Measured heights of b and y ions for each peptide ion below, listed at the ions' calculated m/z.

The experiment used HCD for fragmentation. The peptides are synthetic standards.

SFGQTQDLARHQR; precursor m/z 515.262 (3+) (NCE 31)
```
[175.1190,1] "y1"
[235.1077,5] "b2"
[292.1292,1] "b3"
[303.1775,1] "y2"
[334.1910,1] "y5^2"
[390.7330,5] "y6^2"
[420.1878,1] "b4"
[440.2365,1] "y3"
[448.2465,1] "y7^2"
[512.2758,3] "y8^2"
[521.2354,1] "b5"
[562.7996,16] "y9^2"
[626.8289,7] "y10^2"
[655.3396,100] "y11^2"
[728.8738,2] "y12^2"
[780.4587,1] "y6"
```

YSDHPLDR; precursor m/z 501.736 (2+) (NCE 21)
```
[175.1190,24] "y1"
[251.1026,9] "b2"
[290.1459,3] "y2"
[319.1745,41] "y5^2"
[366.1296,6] "b3"
[376.6879,34] "y6^2"
[403.2299,3] "y3"
[420.2039,42] "y7^2"
[500.2827,100] "y4"
[503.1885,48] "b4"
[600.2413,1] "b5"
[637.3416,14] "y5"
[713.3253,2] "b6"
[752.3686,13] "y6"
[828.3522,14] "b7"
[839.4006,6] "y7"
```

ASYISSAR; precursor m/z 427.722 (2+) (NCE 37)
```
[159.0764,10] "b2"
[175.1190,28] "y1"
[246.1561,4] "y2"
[333.1881,11] "y3"
[420.2201,100] "y4"
[533.3042,64] "y5"
[696.3675,23] "y6"
[783.3995,6] "y7"
```

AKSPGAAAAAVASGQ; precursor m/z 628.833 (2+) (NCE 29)
```
[147.0764,100] "y1"
[200.1394,22] "b2"
[204.0979,94] "y2"
[287.1714,13] "b3"
[291.1299,59] "y3"
[362.1670,50] "y4"
[363.2007,3] "b9^2"
[384.2242,8] "b4"
[398.7192,12] "b10^2"
[441.2456,2] "b5"
[448.2534,9] "b11^2"
[461.2354,18] "y5"
[483.7720,5] "b12^2"
[512.2827,8] "b6"
[527.2880,4] "b13^2"
[532.2725,10] "y6"
[555.7988,3] "b14^2"
[583.3198,14] "b7"
[603.3097,5] "y7"
[654.3569,17] "b8"
[674.3468,4] "y8"
[725.3940,22] "b9"
[745.3839,3] "y9"
[796.4312,38] "b10"
[895.4996,56] "b11"
[966.5367,50] "b12"
[970.4952,11] "y12"
[1053.5687,30] "b13"
[1057.5272,4] "y13"
[1110.5902,22] "b14"
```

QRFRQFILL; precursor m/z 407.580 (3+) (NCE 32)
```
[132.1019,53] "y1"
[245.1860,15] "y2"
[294.6719,14] "b4^2"
[358.7012,29] "b5^2"
[432.2354,100] "b3"
[488.7774,53] "b7^2"
[545.3195,17] "b8^2"
[863.4635,7] "b6"
[976.5475,7] "b7"
```